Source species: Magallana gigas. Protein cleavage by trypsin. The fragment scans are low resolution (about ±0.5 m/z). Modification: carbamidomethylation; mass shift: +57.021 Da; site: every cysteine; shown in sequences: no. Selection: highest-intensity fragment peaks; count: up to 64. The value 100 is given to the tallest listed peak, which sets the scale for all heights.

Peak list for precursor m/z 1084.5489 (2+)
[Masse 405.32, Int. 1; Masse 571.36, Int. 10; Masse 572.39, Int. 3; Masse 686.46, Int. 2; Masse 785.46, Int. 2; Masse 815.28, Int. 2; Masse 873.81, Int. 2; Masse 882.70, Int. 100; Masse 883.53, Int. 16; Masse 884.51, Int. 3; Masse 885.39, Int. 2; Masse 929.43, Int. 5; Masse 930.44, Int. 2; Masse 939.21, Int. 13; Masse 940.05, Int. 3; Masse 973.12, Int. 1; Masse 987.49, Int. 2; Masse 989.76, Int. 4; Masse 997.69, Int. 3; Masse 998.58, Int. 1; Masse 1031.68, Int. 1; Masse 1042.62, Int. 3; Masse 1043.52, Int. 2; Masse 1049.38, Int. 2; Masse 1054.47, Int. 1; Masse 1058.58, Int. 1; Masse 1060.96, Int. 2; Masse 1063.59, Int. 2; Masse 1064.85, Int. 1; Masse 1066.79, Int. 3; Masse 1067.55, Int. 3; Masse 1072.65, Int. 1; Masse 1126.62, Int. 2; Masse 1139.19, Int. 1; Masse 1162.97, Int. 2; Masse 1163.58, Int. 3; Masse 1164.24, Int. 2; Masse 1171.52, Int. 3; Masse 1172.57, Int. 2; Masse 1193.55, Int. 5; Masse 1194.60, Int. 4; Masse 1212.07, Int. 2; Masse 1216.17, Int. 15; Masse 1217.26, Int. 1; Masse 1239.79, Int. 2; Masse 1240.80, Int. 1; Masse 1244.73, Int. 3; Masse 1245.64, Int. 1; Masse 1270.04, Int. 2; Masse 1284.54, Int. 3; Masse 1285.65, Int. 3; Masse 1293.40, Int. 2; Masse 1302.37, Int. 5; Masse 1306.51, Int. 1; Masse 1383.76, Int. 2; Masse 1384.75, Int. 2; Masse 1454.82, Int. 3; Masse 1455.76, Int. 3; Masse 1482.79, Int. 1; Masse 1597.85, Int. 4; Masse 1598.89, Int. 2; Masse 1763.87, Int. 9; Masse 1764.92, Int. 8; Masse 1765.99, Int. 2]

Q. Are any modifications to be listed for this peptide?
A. None.

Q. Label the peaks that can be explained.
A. [(571.36, "y5"), (929.43, "y8"), (1042.62, "y9"), (1171.52, "y10"), (1284.54, "y11"), (1763.87, "y16"), (882.70, "y16(2+)"), (939.21, "y17(2+)"), (785.46, "b7"), (884.51, "b8"), (997.69, "b9"), (1126.62, "b10"), (1239.79, "b11"), (1482.79, "b13"), (1597.85, "b14"), (572.39, "y5 iso1"), (885.39, "b8 iso1"), (930.44, "y8 iso1"), (998.58, "b9 iso1"), (1043.52, "y9 iso1"), (1172.57, "y10 iso1"), (1240.80, "b11 iso1"), (1285.65, "y11 iso1"), (1598.89, "b14 iso1"), (1764.92, "y16 iso1")]

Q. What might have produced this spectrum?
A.
1. YQIPPDAVLELNEDPEVAR 0.99

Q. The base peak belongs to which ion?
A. Peak m/z 882.70 -> y16(2+): the last 16 residues (PPDAVLELNEDPEVAR), charge 2+.

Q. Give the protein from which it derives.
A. Guanine nucleotide-binding protein G(s) subunit alpha (CGI_10022272, K1QTU5), residues 337 to 355; the same sequence is also encoded elsewhere (other genes: 1).

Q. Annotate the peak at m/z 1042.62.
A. At m/z 1042.62 the ion is y9, which denotes the last 9 residues (LNEDPEVAR), charge 1+.